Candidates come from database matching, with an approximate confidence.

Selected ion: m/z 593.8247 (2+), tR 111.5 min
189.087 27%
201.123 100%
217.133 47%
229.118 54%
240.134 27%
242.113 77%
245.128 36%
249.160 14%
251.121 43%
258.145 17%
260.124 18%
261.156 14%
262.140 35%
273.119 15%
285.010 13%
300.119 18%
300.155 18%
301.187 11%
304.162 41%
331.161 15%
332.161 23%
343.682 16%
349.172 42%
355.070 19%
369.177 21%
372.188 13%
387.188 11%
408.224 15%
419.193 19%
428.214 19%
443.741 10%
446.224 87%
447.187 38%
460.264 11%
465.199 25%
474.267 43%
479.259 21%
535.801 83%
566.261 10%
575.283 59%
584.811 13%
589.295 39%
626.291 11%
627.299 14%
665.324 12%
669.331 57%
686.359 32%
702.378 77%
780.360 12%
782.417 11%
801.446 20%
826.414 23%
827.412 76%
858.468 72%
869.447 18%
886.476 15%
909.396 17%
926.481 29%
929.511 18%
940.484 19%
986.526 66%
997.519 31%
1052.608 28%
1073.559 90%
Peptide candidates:
1. ISGAGVLDLADR (99%)
Mods: none | Molecular formula: C50H87N15O18 | Monoisotopic mass: 1185.6354 Da | Error: -0.4 ppm | Bond coverage: 8 of 11 | Protein match: tRNA modification GTPase MnmE (mnmE, Q8KAS1) | Location: 32-43 | Species: Chlorobaculum tepidum
Ion assignments: 201.123 b2 | 240.134 b3-H2O | 258.145 b3 | 273.119 y2-NH3 | 300.155 internal DLA | 474.267 y4 | 589.295 y5 | 702.378 y6 | 801.446 y7 | 858.468 y8 | 929.511 y9 | 986.526 y10 | 1073.559 y11

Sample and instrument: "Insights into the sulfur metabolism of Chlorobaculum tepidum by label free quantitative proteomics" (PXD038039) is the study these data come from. Species: Chlorobaculum tepidum TLS. Conditions of this sample: material: whole cell lysate; time: 40 hours post incubation. The proteins underwent trypsin digestion. Spectra were acquired by HCD fragmentation.